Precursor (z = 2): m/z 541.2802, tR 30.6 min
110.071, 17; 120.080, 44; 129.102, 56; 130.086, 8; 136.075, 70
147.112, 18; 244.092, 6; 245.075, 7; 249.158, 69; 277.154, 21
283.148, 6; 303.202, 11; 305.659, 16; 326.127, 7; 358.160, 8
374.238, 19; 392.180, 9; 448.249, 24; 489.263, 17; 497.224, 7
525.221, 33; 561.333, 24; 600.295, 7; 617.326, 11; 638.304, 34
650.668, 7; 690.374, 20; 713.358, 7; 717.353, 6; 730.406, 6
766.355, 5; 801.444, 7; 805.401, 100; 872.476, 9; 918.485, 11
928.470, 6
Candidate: YLDELATTR (confidence 0.99)
Chemical formula: C47H76N12O17
Calculated monoisotopic mass: 1080.5451 Da
Precursor error: +0.7 ppm
Share of listed intensity explained: 49%
Organism: Mycolicibacterium smegmatis
Order taken from the database: A6-R9
Peaks accounted for: imm Y (136.075), int DE (245.075), a2 (249.158), b2 (277.154), int LDE (358.160), b3 (392.180), y4 (448.249), y5 (561.333), y6 (690.374), y7 (805.401), y8 (918.485)
Probably co-isolated: MGHAGAIISGGKGTADEKFAALQDAGVK (5+, m/z 540.88): y1 (147.112), y3 (303.202), b3 (326.127), y4 (374.238), y5 (489.263), b6 (525.221), y6 (617.326), b7 (638.304), y7 (730.406), y8 (801.444), y9 (872.476)

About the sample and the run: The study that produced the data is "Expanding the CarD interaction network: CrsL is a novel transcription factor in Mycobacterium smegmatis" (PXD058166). The sample was sourced from Mycolicibacterium smegmatis. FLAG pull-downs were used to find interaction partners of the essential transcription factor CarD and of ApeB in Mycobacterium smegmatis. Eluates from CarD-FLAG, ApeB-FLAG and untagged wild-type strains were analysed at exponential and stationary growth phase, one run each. Conditions of this sample: material: cells; genotype: ApeB-FLAG; treatment: anhydrotetracycline induction; dose: 10 ng/mL anhydrotetracycline; time: stationary phase (24 h); medium: Middlebrook 7H9 with 0.2% glycerol and 0.05% Tween 80; extract: anti-FLAG immunoprecipitation eluate. The peptides come from proteins digested with trypsin. The measurements used Orbitrap Fusion Lumos as the mass spectrometer and HCD for fragmentation.